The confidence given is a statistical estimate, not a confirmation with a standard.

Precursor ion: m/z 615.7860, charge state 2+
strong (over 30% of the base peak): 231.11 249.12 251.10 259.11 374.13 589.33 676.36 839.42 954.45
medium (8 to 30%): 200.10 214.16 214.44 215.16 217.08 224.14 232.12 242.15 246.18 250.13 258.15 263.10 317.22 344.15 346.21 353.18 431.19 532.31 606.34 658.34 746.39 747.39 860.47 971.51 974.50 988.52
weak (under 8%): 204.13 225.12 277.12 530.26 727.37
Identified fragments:
y2 246.18
y3 317.22
y5 532.31
y6 589.33
y7 676.36
y8 839.42
y9 954.45
b2 277.12
y5-NH3(2+) 258.15
y7-H2O 658.34
b2-H2O 259.11
b3-H2O 374.13
a2 249.12
int. YS 251.10
int. FD 263.10
Likeliest peptide: EFDYSGSQAVK (0.99)
Molecular formula: C54H79N13O20 | Monoisotopic mass: 1229.5564 Da | Precursor mass error: +0.8 ppm | Backbone bonds with an ion: 7 of 10 | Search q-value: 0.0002 | Protein: Carbamoyl-phosphate synthase [ammonia], mitochondrial (Cps1, P07756) | Organism: Rattus norvegicus | Observed mass: 1229.557 Da | Termini: one end was not made by the enzyme

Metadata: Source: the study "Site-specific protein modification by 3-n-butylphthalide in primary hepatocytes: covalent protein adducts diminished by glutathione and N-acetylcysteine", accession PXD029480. organism=Rattus norvegicus. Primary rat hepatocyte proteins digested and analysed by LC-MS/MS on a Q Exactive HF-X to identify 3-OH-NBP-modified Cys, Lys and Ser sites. Digestion was done with trypsin. Analysis was carried out on Q Exactive HF-X.